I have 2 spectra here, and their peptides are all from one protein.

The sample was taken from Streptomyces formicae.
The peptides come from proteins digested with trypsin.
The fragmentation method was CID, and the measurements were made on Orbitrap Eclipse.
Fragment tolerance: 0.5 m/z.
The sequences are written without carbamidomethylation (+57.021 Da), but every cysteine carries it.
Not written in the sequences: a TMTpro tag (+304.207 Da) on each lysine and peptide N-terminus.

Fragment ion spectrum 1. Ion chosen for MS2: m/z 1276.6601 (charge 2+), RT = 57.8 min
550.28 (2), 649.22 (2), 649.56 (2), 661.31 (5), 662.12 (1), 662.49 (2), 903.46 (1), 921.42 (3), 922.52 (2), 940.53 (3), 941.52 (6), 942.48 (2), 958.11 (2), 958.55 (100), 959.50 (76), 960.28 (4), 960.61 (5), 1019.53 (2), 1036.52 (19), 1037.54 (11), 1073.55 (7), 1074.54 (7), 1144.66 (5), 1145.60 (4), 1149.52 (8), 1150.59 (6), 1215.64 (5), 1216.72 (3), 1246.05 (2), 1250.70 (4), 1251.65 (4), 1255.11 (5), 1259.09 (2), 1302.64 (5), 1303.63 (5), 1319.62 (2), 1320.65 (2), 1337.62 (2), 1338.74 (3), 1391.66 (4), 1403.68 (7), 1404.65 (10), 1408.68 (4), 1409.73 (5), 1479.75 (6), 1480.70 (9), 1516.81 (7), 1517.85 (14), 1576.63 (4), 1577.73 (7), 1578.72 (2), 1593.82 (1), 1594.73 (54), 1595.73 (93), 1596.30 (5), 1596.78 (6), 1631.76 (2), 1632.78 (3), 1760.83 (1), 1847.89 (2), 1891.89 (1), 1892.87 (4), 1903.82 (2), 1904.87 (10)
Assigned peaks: 661.31 -> y6+, 958.55 -> y9+, 1073.55 -> y10+, 1144.66 -> y11+, 1215.64 -> y12+, 1302.64 -> y13+, 1403.68 -> y14+, 1516.81 -> y15+, 1903.82 -> y19+, 550.28 -> b3+, 921.42 -> b7+, 1036.52 -> b8+, 1149.52 -> b9+, 1250.70 -> b10+, 1337.62 -> b11+, 1408.68 -> b12+, 1479.75 -> b13+, 1594.73 -> b14+, 1891.89 -> b17+, 940.53 -> y9-H2O+, 941.52 -> y9-NH3+, 903.46 -> b7-H2O+, 1019.53 -> b8-NH3+, 1319.62 -> b11-H2O+, 1391.66 -> b12-NH3+, 1576.63 -> b14-H2O+, 1577.73 -> b14-NH3+, 662.12 -> y6+ isotope, 922.52 -> b7+ isotope, 942.48 -> y9-NH3+ isotope, 959.50 -> y9+ isotope, 1037.54 -> b8+ isotope, 1145.60 -> y11+ isotope, 1150.59 -> b9+ isotope, 1216.72 -> y12+ isotope, 1303.63 -> y13+ isotope, 1409.73 -> b12+ isotope, 1578.72 -> b14-NH3+ isotope
Peptide call: SGTVGSQDITSAADPTVGQTVTR
Assignment confidence: secure, 99%

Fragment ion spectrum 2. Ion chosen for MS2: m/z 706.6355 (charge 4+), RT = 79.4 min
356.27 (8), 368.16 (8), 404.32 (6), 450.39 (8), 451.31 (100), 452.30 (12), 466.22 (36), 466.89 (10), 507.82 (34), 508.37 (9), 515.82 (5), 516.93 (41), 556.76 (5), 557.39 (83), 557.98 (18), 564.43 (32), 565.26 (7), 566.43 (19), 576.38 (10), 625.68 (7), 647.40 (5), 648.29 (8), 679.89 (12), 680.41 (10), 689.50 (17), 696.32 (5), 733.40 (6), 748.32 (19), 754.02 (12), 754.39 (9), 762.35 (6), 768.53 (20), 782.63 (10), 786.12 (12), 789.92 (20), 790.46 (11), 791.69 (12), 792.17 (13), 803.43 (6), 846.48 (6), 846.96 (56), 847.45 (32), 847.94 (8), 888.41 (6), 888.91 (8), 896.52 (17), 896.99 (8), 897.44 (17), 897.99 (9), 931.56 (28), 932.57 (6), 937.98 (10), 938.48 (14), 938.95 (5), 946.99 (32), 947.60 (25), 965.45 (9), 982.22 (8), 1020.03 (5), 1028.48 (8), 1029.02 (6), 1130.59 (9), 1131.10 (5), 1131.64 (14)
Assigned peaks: 451.31 -> y1+, 564.43 -> y2+, 356.27 -> y3++, 768.53 -> y4+, 515.82 -> y6++, 679.89 -> y10++, 789.92 -> y12++, 846.96 -> y13++, 896.52 -> y14++, 404.32 -> b1+, 576.38 -> b3+, 689.50 -> b4+, 803.43 -> b5+, 516.93 -> b7++, 1131.64 -> b8+, 733.40 -> b11++, 897.44 -> b15++, 1028.48 -> b17++, 1130.59 -> b19++, 466.22 -> y5++ or b6++, 931.56 -> y5+ or b6+, 937.98 -> b16-H2O++ or y15-H2O++, 946.99 -> y15++ or b16++, 452.30 -> y1+ isotope, 565.26 -> y2+ isotope
Peptide call: VTALNQTVNYGGGDVVYGM[Oxidation]IK
Assignment confidence: secure, 99%

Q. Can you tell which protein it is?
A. Serine protease (KY5_1625c, A0A291Q580).

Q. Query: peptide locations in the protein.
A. SGTVGSQDITSAADPTVGQTVTR (192-214), VTALNQTVNYGGGDVVYGMIK (226-246).

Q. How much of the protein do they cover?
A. Coverage 15% (44/300 residues).